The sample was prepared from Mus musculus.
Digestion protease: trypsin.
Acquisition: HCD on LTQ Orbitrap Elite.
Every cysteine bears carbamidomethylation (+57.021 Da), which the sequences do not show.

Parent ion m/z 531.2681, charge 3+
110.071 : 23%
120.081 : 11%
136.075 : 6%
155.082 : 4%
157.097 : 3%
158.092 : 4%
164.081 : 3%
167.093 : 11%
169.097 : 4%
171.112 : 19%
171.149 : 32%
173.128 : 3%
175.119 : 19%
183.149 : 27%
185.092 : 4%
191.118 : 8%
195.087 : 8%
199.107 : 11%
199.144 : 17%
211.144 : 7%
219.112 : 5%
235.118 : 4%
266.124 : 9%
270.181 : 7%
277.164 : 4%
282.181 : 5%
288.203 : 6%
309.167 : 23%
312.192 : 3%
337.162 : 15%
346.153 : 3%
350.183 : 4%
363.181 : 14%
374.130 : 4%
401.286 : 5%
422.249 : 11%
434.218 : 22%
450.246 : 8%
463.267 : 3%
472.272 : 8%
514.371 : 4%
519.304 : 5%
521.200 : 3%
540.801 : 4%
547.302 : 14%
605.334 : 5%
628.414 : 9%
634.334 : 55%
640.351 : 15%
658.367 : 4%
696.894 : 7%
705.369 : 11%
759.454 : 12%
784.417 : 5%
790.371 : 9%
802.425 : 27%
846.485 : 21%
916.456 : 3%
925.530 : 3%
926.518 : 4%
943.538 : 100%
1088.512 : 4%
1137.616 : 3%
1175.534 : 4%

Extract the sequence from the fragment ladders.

Precursor (3+) at m/z 531.2681: neutral mass 1590.782 Da.

y series, read from the C-terminus, beginning at water plus a proton (19.018):
y1 175.119: +156.101 = R
y3 363.181: +188.062 = possibly G + M, or S + T
y4 434.218: +71.037 = A
y5 547.302: +113.084 = L/I
y6 634.334: +87.032 = S
y7 705.369: +71.035 = A
y8 802.425: +97.056 = P
y ion 1088.512: +286.087 = a gap, not read here
y ion 1175.534: +87.022 = S
Mass difference, last y ion to MH+: 416.26 = a gap, not read here

Beginning at a proton (1.007), read the b ions from the N-terminus:
b2 199.144: +198.137 = a mass that would fit V + V
b3 270.181: +71.037 = A
b ion 790.371: +520.190 = a gap, not read here

The complement of y 1175.534 lies 147.08 from b 270.181: F

So far the sequence reads <198.137>AFS<286.087>PASLA<188.062>R, with masses in place of the unread parts. Read L as L or I.

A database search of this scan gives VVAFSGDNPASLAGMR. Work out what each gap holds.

198.137: VV, 198.137 by calculation
286.087: GDN, 286.091 by calculation
188.062: GM, 188.062 by calculation
Whole peptide: calculated 1590.782 Da, measured 1590.782.

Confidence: 99%
Annotated peaks: 634.334: y6+; 171.149: a2+; 802.425: y8+; 434.218: y4+; 175.119: y1+; 199.144: b2+; 547.302: y5+; 363.181: y3+; 120.081: imm F; 705.369: y7+; 790.371: b8+; 270.181: b3+; 784.417: y8-H2O+; 1175.534: y12+; 374.130: internal SGDN; 158.092: y1-NH3+; 1088.512: y11+; 346.153: y3-NH3+